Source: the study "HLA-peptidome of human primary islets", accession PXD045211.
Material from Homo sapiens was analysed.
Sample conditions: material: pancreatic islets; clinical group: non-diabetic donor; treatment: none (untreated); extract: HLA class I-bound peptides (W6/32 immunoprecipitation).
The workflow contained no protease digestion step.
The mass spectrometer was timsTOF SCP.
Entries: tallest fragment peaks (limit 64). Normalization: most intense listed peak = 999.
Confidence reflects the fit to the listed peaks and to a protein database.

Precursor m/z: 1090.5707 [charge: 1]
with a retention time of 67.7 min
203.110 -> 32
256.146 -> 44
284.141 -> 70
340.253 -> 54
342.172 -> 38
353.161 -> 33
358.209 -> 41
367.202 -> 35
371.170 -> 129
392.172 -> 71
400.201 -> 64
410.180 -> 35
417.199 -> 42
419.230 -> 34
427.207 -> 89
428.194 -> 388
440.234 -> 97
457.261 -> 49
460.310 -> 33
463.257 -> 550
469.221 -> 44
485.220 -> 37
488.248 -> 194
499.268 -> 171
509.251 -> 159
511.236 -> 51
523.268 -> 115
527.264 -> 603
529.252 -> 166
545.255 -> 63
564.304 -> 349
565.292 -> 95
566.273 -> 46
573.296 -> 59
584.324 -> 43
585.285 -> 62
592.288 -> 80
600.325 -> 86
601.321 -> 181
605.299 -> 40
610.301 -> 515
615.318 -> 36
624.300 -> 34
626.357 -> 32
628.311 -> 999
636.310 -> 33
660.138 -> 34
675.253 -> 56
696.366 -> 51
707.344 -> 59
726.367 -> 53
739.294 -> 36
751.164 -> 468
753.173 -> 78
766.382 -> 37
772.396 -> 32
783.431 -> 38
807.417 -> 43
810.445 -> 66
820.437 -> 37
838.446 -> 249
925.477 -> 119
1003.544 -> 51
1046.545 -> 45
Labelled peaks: 628.311 (b6); 527.264 (b5); 463.257 (y4); 610.301 (b6-H2O); 428.194 (b4); 564.304 (y5); 838.446 (b8); 499.268 (a5); 509.251 (b5-H2O); 371.170 (b3); 925.477 (b9); 440.234 (internal-PWGV); 284.141 (internal-PW); 810.445 (a8); 400.201 (a4); 707.344 (b7-H2O); 256.146 (internal-PW-CO); 820.437 (b8-H2O)
First choice: SPWGVTPISF [0.99]
Mods: none
Elemental formula: C53H75N11O14
Precursor error: +12.8 ppm
Matched intensity: 60%
Protein: Acetyl-CoA carboxylase 2 (ACACB, O00763)
Residues: 626-635
Taxon: Homo sapiens